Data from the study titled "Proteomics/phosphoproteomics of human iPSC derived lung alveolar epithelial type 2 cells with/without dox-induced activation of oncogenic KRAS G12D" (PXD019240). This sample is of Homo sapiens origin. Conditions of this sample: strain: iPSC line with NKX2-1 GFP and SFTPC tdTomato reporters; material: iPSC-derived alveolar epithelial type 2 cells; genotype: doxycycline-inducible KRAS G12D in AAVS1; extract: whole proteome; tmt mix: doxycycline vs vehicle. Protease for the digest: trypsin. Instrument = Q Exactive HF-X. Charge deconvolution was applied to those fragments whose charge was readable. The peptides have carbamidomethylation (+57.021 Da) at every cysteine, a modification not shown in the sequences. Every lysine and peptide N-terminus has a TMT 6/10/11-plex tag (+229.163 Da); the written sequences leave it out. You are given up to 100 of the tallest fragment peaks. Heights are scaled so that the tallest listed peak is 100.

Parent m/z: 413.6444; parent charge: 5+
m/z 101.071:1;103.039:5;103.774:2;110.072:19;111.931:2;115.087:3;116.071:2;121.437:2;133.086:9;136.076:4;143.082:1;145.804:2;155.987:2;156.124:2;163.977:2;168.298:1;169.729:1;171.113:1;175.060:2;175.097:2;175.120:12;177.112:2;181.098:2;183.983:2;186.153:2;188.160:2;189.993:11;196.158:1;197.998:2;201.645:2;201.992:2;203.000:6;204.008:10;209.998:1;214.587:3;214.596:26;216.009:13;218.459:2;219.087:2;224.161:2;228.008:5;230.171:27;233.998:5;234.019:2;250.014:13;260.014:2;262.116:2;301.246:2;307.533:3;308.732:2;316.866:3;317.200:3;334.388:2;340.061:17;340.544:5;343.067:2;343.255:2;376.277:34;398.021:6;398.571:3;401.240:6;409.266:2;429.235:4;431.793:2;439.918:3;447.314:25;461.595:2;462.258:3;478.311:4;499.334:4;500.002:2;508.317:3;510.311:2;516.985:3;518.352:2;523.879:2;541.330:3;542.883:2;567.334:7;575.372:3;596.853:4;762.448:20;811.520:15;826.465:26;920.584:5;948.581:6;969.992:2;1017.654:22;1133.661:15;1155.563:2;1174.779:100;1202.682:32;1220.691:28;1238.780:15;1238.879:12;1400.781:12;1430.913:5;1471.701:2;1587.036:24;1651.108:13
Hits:
  KSHHANSPTAGAAK: 98%
PTMs: only the fixed ones
Molecular formula: C81[13C]12H153N24[15N]3O25
Theoretical neutral mass: 2063.1845 Da
Share of listed intensity explained: 33%
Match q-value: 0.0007
Source protein: Microtubule-associated protein RP/EB family member 2 (MAPRE2, Q15555)
Location: 194-207
Taxon: Homo sapiens
Measured neutral mass: 2063.186 Da
Annotation:
* 376.28 = y_1
* 1202.68 = b_7-H2O
* 1220.69 = b_7
* 230.17 = whole tag
* 447.31 = y_2
* 110.07 = imm. H
* 811.52 = b_3
* 1133.66 = b_6
* 1400.78 = b_9-H2O
* 567.33 = b_6 2+
* 948.58 = b_4
* 920.58 = a_4
* 340.54 = b_5 3+
* 575.37 = y_4
* 317.20 = b_4 3+ isotope
* 316.87 = b_4 3+
* 439.92 = b_8 3+
* 518.35 = y_3
* 510.31 = b_5 2+
* 224.16 = y_2 2+